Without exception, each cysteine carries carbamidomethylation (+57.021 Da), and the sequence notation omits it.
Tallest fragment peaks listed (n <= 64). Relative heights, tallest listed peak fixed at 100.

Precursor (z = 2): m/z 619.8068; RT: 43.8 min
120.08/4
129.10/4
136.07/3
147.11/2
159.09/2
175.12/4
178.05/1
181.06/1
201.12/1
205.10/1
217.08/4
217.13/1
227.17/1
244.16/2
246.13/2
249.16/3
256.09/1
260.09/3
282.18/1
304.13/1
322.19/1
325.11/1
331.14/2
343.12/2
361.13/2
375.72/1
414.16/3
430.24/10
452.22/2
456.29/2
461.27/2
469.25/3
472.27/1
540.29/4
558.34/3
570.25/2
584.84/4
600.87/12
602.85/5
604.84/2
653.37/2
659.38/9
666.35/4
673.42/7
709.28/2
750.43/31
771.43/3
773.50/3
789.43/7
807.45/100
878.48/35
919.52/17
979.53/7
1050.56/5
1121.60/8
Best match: SGDTAGPLAFFR
P(correct): 99%
Competing matches: none close
Mods: none; Elemental formula: C56H83N15O17; Mass error: -8.1 ppm; Matched intensity: 60%; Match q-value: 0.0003; Measured neutral mass: 1237.599 Da; Order not shown by the fragments: S1-D3
Marked peaks:
* 807.45 = y7
* 878.48 = y8
* 750.43 = y6
* 979.53 = y9
* 175.12 = y1
* 540.29 = y4
* 120.08 = imm F
* 217.08 = int(DT)
* 260.09 = b3
* 414.16 = b5-H2O
* 469.25 = y3
* 653.37 = y5
* 343.12 = b4-H2O
* 452.22 = y3-NH3
* 361.13 = b4
* 375.72 = y6++
* 322.19 = y2
* 282.18 = int(PLA)

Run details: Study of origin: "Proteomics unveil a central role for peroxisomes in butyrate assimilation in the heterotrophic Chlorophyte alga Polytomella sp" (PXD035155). Derived from Polytomella sp. SAG 198.80. Sample details: strain: SAG 198.80; material: cells; medium: HAP medium with acetate (1 gC/L); time: exponential growth phase. Peptides were produced with trypsin as the protease. Run on Q Exactive HF.